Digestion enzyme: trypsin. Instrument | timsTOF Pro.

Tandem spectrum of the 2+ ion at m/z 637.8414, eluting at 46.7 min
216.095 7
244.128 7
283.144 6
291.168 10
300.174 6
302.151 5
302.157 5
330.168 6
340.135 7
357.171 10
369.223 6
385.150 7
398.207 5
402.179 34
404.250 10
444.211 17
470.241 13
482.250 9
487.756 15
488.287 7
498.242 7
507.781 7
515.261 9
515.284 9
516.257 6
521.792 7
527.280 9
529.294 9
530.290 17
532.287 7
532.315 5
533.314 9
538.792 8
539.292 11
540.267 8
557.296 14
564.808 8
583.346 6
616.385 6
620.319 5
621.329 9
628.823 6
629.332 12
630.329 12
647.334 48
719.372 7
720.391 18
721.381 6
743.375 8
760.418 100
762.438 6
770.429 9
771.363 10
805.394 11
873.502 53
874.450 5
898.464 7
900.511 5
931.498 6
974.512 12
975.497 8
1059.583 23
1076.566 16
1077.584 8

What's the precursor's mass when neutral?
(m/z − 1.00728) × 2 = 1273.668 Da.

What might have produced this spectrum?
TNWLIDQIGSK
Chance of being right: 99%

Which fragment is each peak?
| m/z | ion |
|---|---|
| 291.17 | y3 |
| 404.25 | y4 |
| 532.32 | y5 |
| 647.33 | y6 |
| 760.42 | y7 |
| 873.50 | y8 |
| 1059.58 | y9 |
| 530.29 | y9++ |
| 216.10 | b2 |
| 402.18 | b3 |
| 515.26 | b4 |
| 743.38 | b6 |
| 515.28 | y5-NH3 |
| 521.79 | y9-NH3++ |
| 385.15 | b3-NH3 |
| 498.24 | b4-NH3 |
| 628.82 | precursor-H2O++ |
| 629.33 | precursor-NH3++ |

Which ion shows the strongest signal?
The signal at m/z 760.418 is annotated y7: the last 7 residues (IDQIGSK), charge 1+.

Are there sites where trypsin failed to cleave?
None.

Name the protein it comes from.
Peptidylprolyl isomerase (CE91St7_05390, A0AA37KBR4), residues 102 to 112 (shared; other genes: 2).